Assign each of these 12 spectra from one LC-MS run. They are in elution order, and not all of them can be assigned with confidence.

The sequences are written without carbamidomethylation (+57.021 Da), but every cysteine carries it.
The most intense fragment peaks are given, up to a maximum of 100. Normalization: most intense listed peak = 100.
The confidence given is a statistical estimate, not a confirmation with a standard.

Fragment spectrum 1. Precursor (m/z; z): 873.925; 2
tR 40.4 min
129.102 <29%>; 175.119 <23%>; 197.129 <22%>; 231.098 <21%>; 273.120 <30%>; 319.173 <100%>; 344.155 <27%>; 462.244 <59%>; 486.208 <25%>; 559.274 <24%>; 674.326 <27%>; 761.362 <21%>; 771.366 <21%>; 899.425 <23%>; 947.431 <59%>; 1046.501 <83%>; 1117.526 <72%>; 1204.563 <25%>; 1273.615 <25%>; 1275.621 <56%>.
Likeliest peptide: ITEEGVAFQSHIDGSR as its M+1 isotope
Conf.: 0.45
Other possibilities: ITEEGVAFQSHLDGSR as its M+1 isotope 0.45
The I/L forms fit the peaks equally well.
Peak labels, taking the likeliest candidate: 319.173 y3 | 1046.501 y9 | 1117.526 y10 | 1273.615 y12 | 559.274 y10 2+ | 175.119 y1 | 899.425 y8 | 197.129 b2-H2O | 231.098 internal-TE | 771.366 y7

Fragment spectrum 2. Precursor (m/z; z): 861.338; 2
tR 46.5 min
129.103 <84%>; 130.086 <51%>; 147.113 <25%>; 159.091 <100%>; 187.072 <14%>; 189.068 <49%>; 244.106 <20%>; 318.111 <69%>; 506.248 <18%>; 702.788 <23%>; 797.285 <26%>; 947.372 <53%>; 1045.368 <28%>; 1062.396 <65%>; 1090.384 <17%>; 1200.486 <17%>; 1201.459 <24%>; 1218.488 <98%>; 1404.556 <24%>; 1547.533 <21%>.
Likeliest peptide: MGEWGVDCCVSGSQK plus a sodium ion in place of a proton (+21.982 Da), site not determined
Conf.: 0.90
Peak labels: 159.091 immonium W | 1218.488 y11 | 129.103 y1-H2O | 318.111 b3 | 1062.396 y9 | 130.086 y1-NH3 | 189.068 b2 | 1045.368 y9-NH3 | 797.285 b7 | 147.113 y1 | 1201.459 y11-NH3 | 1404.556 y12 | 702.788 y12 2+ | 244.106 internal-WG | 506.248 y5 | 1200.486 y11-H2O | 187.072 internal-GE

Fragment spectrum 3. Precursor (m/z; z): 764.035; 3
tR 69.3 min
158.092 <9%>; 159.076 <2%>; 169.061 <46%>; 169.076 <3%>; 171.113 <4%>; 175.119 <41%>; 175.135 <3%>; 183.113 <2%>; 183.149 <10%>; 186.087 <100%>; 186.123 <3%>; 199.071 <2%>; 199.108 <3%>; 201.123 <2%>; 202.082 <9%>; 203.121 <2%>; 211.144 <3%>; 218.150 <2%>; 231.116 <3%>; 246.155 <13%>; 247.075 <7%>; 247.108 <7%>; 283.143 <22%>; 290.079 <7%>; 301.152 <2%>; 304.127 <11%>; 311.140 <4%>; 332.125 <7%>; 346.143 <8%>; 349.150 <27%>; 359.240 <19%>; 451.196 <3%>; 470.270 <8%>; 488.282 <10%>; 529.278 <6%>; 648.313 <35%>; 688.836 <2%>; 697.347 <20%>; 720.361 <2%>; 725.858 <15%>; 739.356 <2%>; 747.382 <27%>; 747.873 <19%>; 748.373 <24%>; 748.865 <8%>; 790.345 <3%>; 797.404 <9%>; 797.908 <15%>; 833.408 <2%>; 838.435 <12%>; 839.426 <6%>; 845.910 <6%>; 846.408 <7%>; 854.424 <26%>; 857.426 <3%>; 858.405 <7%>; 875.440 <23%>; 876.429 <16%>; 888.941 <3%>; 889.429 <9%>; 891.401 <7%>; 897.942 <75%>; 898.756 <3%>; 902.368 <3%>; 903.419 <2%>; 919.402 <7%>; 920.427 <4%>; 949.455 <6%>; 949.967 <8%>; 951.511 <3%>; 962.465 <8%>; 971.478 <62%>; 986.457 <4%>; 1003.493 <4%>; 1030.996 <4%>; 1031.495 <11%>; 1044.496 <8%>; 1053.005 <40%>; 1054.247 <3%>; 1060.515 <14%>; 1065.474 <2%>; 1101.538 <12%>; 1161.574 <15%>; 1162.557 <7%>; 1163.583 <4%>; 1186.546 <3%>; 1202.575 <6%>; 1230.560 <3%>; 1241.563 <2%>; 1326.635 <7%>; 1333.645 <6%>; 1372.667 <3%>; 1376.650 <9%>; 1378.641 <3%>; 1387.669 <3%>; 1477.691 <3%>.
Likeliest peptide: unassigned

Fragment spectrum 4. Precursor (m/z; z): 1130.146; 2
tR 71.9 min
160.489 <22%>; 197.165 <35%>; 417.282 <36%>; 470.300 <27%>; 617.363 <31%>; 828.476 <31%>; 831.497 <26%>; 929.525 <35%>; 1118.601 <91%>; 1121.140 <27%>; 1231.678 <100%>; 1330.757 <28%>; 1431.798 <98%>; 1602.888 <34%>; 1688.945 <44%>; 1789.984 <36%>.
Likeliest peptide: no reliable match

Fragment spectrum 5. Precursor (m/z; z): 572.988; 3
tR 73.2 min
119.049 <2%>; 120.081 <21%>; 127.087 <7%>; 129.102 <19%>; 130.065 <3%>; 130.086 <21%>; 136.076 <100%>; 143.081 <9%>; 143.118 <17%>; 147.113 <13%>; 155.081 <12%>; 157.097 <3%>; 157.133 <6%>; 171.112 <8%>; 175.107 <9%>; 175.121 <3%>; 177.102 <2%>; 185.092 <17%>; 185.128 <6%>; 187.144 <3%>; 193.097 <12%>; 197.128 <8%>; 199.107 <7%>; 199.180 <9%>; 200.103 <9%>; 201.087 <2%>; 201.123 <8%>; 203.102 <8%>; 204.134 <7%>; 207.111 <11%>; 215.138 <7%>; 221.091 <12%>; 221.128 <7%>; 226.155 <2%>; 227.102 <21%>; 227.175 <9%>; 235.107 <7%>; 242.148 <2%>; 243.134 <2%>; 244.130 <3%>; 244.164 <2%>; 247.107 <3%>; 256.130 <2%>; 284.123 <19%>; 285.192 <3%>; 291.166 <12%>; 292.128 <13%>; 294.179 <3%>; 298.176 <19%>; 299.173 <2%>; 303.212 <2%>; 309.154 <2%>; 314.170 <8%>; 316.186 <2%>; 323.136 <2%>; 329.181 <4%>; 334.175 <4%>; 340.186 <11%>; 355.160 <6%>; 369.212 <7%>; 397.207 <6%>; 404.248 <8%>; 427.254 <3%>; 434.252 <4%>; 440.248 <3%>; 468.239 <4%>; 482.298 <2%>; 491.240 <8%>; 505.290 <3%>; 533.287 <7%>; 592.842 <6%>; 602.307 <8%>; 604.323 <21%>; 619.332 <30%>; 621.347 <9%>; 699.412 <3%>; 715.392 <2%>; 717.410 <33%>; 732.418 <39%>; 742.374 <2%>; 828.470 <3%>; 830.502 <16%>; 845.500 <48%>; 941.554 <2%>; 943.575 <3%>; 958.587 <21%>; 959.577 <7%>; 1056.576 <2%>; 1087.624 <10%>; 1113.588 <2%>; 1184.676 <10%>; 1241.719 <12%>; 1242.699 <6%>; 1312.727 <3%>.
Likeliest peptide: LGYAAGPE(+14.02)VLINAMRK
Conf.: 0.30
Peak labels: 136.076 immonium Y | 845.500 y7 | 732.418 y6 | 619.332 y5 | 130.086 y1-NH3 | 129.102 y1-H2O | 143.118 a2 | 147.113 y1 | 292.128 internal-GYA | 340.186 internal-PE(+14.02)V | 1184.676 y10 | 1087.624 y9 | 200.103 internal-AAG | 621.347 y11 2+ | 171.112 b2 | 602.307 y5-NH3 | 397.207 internal-GPE(+14.02)V | 592.842 y10 2+ | 434.252 y3 | 334.175 b3 | 505.290 y4 | 1312.727 y12 | 828.470 y7-NH3 | 715.392 y6-NH3 | 303.212 y2 | 299.173 internal-INA

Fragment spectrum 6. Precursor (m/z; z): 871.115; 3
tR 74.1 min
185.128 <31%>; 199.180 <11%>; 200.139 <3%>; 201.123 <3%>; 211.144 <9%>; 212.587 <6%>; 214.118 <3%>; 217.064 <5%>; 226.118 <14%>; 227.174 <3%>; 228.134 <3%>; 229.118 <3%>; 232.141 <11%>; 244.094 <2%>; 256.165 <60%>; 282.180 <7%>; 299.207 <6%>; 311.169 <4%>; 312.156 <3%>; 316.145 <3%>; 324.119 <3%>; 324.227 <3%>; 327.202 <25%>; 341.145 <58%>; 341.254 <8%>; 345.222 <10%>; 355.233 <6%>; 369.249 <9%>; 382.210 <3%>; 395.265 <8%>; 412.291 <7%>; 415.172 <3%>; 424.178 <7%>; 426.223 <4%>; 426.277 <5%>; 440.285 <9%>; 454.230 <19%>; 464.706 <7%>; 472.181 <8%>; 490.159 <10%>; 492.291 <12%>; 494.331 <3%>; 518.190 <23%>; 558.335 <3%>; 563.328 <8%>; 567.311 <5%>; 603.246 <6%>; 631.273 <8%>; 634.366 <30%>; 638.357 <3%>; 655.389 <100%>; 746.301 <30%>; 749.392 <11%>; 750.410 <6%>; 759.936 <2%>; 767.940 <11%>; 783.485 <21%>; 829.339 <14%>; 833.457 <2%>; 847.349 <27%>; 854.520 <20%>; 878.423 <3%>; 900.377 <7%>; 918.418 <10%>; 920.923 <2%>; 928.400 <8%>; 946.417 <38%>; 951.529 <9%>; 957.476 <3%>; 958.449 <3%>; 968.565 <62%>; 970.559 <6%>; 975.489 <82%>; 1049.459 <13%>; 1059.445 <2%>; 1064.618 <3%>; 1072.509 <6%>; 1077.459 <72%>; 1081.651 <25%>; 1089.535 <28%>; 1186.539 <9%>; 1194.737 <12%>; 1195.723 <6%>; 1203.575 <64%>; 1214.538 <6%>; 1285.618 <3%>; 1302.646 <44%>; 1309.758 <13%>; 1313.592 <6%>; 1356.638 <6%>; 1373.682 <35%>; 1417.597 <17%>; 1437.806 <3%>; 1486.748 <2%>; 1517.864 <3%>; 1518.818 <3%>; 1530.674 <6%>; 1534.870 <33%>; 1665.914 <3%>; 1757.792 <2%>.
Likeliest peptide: M(+15.99)S(-18.01)SVDIDTVMPQDLINAKPAAAAVR
Conf.: 0.55
Other possibilities: M(+15.99)SS(-18.01)VDIDTVMPQDLINAKPAAAAVR 0.15; M(+15.99)SSVD(-18.01)IDTVMPQDLINAKPAAAAVR 0.15
Too few site-determining ions to place the modification firmly.
Peak labels, taking the likeliest candidate: 655.389 y7 | 1077.459 b10 | 968.565 y10 | 341.145 internal-PQD | 946.417 b9 | 1534.870 y15 | 746.301 b7 | 1089.535 b21-H2O 2+ | 847.349 b8 | 1081.651 y11 | 518.190 b5 | 783.485 y8 | 854.520 y9 | 454.230 internal-PQDL | 1417.597 b13 | 226.118 internal-PQ | 829.339 b8-H2O | 1309.758 y13 | 1049.459 a10 | 1194.737 y12 | 199.180 internal-LI-CO | 767.940 y15 2+ | 345.222 y3 | 918.418 a9 | 951.529 y10-NH3 | 631.273 b6 | 928.400 b9-H2O | 1530.674 b14 | 567.311 internal-PQDLI | 217.064 b2 | 311.169 internal-PAAA | 382.210 internal-PAAAA | 214.118 internal-AAA | 1064.618 y11-NH3 | 200.139 internal-AK | 227.174 internal-LI | 229.118 internal-DI | 1437.806 y14 | 201.123 internal-TV | 558.335 y6 | 638.357 y7-NH3 | 1665.914 y16 | 228.134 internal-IN | 1757.792 b16 | 833.457 y16 2+ | 244.094 internal-QD | 1059.445 b10-H2O

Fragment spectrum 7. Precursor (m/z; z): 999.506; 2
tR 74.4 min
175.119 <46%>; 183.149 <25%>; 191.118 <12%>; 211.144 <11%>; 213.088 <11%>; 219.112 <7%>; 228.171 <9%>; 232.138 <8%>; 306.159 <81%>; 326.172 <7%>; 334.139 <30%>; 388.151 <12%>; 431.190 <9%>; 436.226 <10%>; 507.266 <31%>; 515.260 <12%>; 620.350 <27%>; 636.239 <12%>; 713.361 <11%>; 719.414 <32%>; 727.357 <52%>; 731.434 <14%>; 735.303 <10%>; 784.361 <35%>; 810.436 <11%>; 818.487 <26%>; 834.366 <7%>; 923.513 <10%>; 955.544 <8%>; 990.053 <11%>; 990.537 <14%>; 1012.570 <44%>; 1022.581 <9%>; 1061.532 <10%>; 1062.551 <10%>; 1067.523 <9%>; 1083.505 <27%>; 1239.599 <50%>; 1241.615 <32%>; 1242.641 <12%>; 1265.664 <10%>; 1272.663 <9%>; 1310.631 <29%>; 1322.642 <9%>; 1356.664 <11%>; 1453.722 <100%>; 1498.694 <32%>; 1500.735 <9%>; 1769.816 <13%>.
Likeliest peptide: VKGDVGMAGVAIDSIYDMR as its M+1 isotope
Conf.: 0.90
Peak labels: 306.159 y2 | 1239.599 y11 | 175.119 y1 | 784.361 y6 | 1498.694 y14 | 1310.631 y12 | 1083.505 y9 | 1769.816 y17 | 211.144 b2-NH3 | 228.171 b2

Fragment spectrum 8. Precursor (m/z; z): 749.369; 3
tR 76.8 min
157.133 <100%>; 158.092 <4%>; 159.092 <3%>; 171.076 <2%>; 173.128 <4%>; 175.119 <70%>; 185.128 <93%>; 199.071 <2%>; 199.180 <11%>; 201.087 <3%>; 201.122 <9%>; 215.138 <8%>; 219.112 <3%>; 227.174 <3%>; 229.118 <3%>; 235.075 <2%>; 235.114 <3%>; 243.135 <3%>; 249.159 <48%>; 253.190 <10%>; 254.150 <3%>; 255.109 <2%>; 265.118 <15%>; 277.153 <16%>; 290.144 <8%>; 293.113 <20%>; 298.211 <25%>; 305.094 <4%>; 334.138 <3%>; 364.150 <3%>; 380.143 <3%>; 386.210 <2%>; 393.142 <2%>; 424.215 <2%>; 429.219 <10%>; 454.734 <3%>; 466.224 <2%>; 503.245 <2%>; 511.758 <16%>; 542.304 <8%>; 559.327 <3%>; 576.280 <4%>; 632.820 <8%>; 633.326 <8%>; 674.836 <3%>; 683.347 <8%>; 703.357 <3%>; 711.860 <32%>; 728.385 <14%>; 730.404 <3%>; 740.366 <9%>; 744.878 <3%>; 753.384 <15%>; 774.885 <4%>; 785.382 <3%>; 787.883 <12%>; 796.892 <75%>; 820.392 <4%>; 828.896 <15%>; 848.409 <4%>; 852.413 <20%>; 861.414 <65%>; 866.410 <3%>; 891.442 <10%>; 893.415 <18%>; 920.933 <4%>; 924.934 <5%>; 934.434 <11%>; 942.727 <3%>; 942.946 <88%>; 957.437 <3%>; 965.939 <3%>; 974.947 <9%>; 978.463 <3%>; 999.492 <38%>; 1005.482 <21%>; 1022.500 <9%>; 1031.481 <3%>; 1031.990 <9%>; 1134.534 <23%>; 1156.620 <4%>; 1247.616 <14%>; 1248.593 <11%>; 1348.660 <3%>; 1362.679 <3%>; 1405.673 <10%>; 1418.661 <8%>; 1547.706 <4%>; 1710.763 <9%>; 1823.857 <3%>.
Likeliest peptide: TLLYEAMGTLENYWLRDR as its M+2 isotope
Conf.: 0.90
Peak labels: 175.119 y1 | 861.414 b8-H2O | 711.860 y11 2+ | 1134.534 y8-NH3 | 1005.482 y7-NH3 | 511.758 y7 2+ | 728.385 y5-NH3 | 1247.616 y9-NH3 | 1405.673 y11-NH3 | 429.219 y3-NH3 | 891.442 y6-NH3 | 1022.500 y7 | 633.326 y9 2+ iso1 | 683.347 y10 2+ | 542.304 y4-NH3 | 632.820 y9 2+ | 290.144 y2 | 215.138 b2 | 576.280 y8 2+ | 158.092 y1-NH3 | 674.836 y10-NH3 2+ | 159.092 immonium W | 364.150 internal-YEA | 1348.660 y10-NH3 | 454.734 y6 2+ | 559.327 y4 | 703.357 y11-NH3 2+ | 503.245 y7-NH3 2+

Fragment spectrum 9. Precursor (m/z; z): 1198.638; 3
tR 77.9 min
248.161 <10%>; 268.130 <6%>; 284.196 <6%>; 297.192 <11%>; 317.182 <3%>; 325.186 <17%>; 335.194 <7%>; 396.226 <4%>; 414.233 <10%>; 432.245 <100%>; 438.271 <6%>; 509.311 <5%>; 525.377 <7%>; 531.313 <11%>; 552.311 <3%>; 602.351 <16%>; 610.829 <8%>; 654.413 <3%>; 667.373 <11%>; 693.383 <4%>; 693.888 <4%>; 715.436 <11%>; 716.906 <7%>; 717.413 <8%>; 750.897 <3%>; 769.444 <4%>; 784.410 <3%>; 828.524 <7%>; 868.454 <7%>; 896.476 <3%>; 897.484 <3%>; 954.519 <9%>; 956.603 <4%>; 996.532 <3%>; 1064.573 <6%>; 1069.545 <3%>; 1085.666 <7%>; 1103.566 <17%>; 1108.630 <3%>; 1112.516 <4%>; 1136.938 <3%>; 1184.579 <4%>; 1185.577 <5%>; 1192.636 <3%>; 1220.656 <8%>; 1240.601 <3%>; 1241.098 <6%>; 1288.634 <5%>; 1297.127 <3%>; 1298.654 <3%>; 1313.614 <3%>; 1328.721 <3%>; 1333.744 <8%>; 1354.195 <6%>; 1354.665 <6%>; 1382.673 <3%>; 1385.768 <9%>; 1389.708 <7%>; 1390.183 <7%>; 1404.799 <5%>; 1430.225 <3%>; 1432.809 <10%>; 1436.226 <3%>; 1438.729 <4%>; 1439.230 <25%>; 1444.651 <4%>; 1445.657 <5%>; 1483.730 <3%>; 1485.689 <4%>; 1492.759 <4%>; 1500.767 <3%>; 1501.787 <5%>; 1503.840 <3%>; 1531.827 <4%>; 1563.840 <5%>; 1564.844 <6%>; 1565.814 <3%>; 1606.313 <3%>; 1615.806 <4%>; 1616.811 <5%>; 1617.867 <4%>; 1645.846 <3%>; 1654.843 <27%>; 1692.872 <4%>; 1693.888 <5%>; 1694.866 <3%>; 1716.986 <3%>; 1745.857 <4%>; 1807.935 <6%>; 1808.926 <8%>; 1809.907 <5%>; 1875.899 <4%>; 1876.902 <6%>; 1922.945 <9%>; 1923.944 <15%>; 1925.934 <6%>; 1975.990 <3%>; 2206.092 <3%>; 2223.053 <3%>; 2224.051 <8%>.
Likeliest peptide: AIVPGGIIN(+0.98)CRPVGVLVMEDDGGGDEKIIAVPSSR as its M+2 isotope
Conf.: 0.75
Peak labels: 1654.843 y32 2+ | 1103.566 y32 3+ | 1385.768 y14 | 1564.844 b31-H2O 2+ | 438.271 b5 | 284.196 b3 | 1876.902 y18 iso1 | 1616.811 y16 iso1 | 1492.759 y28 2+ | 1875.899 y18 | 693.888 y14 2+ iso1 | 1615.806 y16 | 693.383 y14 2+ | 1500.767 y15 | 1328.721 y13 | 1645.846 y32-H2O 2+ | 750.897 y15 2+ | 1298.654 y25 2+ | 1483.730 y15-NH3 | 1716.986 b17 | 1606.313 y31 2+ | 996.532 b10 | 1436.226 y27 2+

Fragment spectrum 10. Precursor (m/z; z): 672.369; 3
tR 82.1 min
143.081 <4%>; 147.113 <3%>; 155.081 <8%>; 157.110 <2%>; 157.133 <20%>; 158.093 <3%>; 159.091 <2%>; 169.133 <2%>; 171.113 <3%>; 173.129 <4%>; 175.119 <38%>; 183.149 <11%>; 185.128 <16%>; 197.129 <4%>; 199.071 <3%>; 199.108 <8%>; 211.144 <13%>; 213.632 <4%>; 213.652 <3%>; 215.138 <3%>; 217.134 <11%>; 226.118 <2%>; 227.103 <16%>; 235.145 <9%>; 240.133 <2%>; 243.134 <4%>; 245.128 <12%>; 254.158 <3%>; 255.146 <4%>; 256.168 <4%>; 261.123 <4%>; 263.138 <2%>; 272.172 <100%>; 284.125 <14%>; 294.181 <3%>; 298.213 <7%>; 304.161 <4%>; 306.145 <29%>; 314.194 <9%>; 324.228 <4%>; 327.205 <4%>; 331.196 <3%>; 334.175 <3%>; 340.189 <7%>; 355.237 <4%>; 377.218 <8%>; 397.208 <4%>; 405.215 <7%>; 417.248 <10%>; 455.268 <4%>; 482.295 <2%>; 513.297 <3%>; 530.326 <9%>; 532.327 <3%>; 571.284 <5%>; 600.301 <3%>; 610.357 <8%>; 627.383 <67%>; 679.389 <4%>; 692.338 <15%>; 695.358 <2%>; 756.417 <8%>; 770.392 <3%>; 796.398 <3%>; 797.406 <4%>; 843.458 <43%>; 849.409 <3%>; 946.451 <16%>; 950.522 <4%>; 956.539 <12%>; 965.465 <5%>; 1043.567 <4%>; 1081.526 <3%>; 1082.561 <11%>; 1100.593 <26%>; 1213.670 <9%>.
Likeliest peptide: AAYVLGPELGSLSEPLIER as its M+1 isotope
Conf.: 0.99
Peak labels: 627.383 y5 | 843.458 y7 | 175.119 y1 | 306.145 b3 | 1100.593 y10 | 227.103 internal-PE | 284.125 internal-GPE | 211.144 internal-PL | 956.539 y8 | 183.149 internal-PL-CO | 417.248 y3 | 314.194 y5 2+ | 235.145 internal-YV-CO | 1213.670 y11 | 530.326 y4 | 756.417 y6 | 377.218 a4 | 610.357 y5-NH3 | 199.108 internal-PE-CO | 155.081 internal-GP | 405.215 b4 | 340.189 internal-PEL | 1043.567 y9 | 304.161 y2 | 243.134 internal-EL | 143.081 b2 | 397.208 internal-LGPE | 324.228 internal-PLI | 158.093 y1-NH3 | 334.175 internal-AYV | 171.113 internal-LG | 513.297 y4-NH3 | 215.138 internal-EL-CO | 263.138 internal-YV | 157.110 y1-H2O

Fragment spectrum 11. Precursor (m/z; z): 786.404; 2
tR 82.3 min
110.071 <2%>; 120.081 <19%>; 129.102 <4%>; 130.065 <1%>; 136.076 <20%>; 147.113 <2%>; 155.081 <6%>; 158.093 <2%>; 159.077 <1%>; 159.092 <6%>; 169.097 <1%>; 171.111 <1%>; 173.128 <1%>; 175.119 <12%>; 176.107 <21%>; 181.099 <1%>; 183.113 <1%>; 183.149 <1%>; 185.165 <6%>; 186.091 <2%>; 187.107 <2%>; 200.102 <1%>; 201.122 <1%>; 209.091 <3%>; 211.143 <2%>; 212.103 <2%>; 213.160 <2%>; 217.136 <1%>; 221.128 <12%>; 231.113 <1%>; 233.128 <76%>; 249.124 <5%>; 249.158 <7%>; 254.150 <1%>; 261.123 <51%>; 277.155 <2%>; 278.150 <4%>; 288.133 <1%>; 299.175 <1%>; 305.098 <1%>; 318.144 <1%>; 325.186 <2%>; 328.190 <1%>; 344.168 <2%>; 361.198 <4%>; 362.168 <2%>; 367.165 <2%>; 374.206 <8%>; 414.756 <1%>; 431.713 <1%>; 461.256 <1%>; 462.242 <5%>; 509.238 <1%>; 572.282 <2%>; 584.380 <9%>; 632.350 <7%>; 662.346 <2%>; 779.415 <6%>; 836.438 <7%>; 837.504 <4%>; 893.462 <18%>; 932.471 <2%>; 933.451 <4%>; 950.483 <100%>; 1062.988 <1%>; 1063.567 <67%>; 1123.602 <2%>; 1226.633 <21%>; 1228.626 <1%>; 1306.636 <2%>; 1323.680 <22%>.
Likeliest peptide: no reliable match

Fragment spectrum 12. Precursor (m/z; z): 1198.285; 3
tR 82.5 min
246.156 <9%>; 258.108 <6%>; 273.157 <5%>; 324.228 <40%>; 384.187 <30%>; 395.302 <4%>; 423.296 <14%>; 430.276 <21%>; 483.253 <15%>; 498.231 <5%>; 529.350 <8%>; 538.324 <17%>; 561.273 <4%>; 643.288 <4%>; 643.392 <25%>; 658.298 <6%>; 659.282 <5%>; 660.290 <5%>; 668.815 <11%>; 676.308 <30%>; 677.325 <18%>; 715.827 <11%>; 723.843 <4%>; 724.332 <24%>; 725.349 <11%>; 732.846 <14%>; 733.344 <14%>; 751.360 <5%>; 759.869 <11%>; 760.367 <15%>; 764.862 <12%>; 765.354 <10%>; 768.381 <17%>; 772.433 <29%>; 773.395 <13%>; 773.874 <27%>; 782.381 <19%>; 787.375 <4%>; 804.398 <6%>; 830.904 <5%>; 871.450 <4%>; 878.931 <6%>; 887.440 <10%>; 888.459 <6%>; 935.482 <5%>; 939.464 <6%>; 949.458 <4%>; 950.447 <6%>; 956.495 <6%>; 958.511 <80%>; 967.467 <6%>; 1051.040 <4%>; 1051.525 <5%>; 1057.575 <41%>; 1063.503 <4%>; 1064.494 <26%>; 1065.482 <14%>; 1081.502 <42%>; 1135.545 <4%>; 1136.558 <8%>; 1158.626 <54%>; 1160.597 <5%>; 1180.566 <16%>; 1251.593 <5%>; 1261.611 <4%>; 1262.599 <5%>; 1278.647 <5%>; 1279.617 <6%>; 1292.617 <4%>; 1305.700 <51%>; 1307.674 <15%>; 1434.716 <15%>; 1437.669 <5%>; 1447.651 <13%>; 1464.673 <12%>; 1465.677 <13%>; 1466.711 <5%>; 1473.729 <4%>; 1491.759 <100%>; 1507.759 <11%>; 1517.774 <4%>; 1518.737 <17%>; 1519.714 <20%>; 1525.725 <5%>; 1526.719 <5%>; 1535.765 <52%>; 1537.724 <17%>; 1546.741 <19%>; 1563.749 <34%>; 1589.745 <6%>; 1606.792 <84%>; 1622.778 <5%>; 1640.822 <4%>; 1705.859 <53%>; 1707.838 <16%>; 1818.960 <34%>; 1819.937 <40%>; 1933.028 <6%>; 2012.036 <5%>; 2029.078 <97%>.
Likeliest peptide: QEFRDKYNPTGQVPILVDGE(+14.02)FTVWE(+14.02)SVAIAR
Conf.: 0.60
Other possibilities: QEFRDKYNPTGQVPILVD(+14.02)GE(+14.02)FTVWESVAIAR 0.10; QEFRDKYNPTGQVPILVD(+14.02)GEFTVWE(+14.02)SVAIAR 0.10
Too few site-determining ions to place the modification firmly.
Peak labels, taking the likeliest candidate: 958.511 y17-NH3 2+ | 1535.765 a13 | 1081.502 b8 | 324.228 internal-PIL | 1819.937 y16 | 1563.749 b13 | 384.187 internal-PTGQ | 676.308 b5 | 773.874 b13-NH3 2+ | 1064.494 b8-NH3 | 724.332 b12-NH3 2+ | 430.276 y4 | 782.381 b13 2+ | 1546.741 b13-NH3 | 538.324 internal-PILVD | 483.253 internal-PTGQV | 733.344 b12 2+ iso1 | 423.296 internal-VPIL | 732.846 b12 2+ | 1447.651 b12-NH3 | 1465.677 b12 iso1 | 1464.673 b12 | 1507.759 y27-H2O 2+ | 668.815 b11 2+ | 887.440 b15 2+ | 246.156 y2 | 529.350 y5 | 1279.617 b10 | 258.108 b2 | 967.467 b7 | 950.447 b7-NH3 | 658.298 b5-H2O | 878.931 b15-NH3 2+ | 804.398 b6 | 939.464 a7 | 1933.028 y17 | 830.904 b14 2+ | 659.282 b5-NH3 | 1262.599 b10-NH3 | 935.482 b16-NH3 2+ | 1051.040 b18 2+ | 723.843 b12-H2O 2+ | 949.458 b7-H2O | 561.273 b4 | 787.375 b6-NH3 | 1261.611 b10-H2O | 1063.503 b8-H2O

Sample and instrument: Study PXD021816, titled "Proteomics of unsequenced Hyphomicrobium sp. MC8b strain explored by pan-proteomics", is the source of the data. Organism(s): Hyphomicrobium sp. MC8b. Recorded for this sample: strain: MC8b; material: cells; medium: mineral minimal medium; time: exponential phase; genome: PRJEB40967. Proteolytic enzyme: trypsin. Data acquired on Q Exactive HF.